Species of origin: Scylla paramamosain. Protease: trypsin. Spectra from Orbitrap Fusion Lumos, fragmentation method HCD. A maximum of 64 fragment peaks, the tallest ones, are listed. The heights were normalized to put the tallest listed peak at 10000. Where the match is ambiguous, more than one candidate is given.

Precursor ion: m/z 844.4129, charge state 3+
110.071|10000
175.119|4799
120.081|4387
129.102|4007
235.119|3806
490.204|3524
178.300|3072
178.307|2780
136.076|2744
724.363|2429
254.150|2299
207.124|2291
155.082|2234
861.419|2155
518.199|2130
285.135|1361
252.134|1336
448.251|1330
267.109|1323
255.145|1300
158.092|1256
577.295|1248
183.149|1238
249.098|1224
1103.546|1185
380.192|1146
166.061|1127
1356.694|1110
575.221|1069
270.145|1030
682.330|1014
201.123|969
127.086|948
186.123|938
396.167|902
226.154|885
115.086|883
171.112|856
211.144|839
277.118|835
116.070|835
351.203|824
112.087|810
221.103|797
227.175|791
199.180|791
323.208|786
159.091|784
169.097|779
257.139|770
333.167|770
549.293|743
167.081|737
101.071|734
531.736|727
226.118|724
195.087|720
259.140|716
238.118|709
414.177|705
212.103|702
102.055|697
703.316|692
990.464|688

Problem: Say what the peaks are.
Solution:
immonium Q 101.071
immonium E 102.055
immonium H 110.071
immonium R-NH3 112.087
immonium F 120.081
y1-NH3+ 158.092
y1+ 175.119
int PPG 252.134
int PGV 254.150
y2-NH3+ 259.140
int PPGV 351.203
int LEH 380.192
int EHF-H2O 396.167
int EHF 414.177
y4+ 448.251
a5+ 490.204
b5+ 518.199
b6+ 575.221
y5+ 577.295
int PHGKFD 682.330
b7+ 703.316
y6+ 724.363
y7+ 861.419
y8+ 990.464
y9+ 1103.546
y12+ 1356.694

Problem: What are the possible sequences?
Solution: (-17.03)-QGDPHGKFDLPPGVLEHFETATR
Certainty: firm, 99%
Close rivals: none in contention

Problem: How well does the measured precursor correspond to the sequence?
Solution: Against the calculated m/z of 844.4153, the error is -2.8 ppm.